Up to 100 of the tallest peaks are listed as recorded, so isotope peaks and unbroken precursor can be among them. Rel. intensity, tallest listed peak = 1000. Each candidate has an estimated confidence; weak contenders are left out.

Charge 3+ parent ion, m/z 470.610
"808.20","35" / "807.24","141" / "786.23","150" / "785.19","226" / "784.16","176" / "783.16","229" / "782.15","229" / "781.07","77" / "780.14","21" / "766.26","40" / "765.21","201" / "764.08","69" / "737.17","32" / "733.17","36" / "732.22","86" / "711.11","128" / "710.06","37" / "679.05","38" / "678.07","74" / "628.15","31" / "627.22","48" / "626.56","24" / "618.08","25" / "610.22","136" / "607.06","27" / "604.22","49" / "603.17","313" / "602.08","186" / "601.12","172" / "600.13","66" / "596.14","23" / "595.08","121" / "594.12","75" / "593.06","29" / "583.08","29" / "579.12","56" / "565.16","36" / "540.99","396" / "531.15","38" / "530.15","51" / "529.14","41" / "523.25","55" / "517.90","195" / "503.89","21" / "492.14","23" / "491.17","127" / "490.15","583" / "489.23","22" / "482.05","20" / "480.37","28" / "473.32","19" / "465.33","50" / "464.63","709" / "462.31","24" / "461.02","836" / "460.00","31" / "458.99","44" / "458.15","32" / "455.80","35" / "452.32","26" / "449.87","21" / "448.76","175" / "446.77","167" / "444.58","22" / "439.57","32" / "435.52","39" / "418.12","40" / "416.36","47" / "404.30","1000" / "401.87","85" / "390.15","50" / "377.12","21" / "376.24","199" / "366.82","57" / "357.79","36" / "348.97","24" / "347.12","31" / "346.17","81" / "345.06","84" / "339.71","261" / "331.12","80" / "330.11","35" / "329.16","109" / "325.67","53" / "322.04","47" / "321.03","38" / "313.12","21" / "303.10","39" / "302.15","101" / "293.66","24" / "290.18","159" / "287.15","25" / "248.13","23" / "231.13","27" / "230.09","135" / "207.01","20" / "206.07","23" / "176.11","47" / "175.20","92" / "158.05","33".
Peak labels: b3++ 290.18 | y3++ 302.15 | b4++ 339.71 | y1 376.24 | y1 13C 377.12 | b5++ 404.30 | b6++ 461.02 | prec-H2O+++ 464.63 | y2 490.15 | y2 13C 491.17 | b7++ 517.90 | b3 579.12 | y3 603.17 | y3 13C 604.22 | y4 732.22 | y4 13C 733.17 | b5 807.24 | b5 13C 808.20
Top candidate: [TMT6plex]-PHDVEINK[TMT6plex]
Estimated confidence: high
Mods: a TMT 6/10/11-plex tag on the N-terminus and a TMT 6/10/11-plex tag on K8
Formula: C57[13C]8H106N14[15N]2O18
Calculated monoisotopic mass: 1408.8080 Da
Explained intensity: 47%
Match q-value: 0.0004
Source protein: Vesicle-associated membrane protein-associated protein B (Vapb, Q9QY76)
Residues: 132-139
Precursor neutral mass: 1408.808 Da
Order not fixed by the main ion series: P1-D3

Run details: Sample: Mus musculus. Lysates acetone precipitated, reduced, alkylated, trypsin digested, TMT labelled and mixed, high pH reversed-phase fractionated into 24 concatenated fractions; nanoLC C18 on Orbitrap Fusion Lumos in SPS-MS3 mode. Enzyme used for proteolysis: trypsin. Fragmentation technique: CID. The fragment scans are low resolution (about ±0.5 m/z).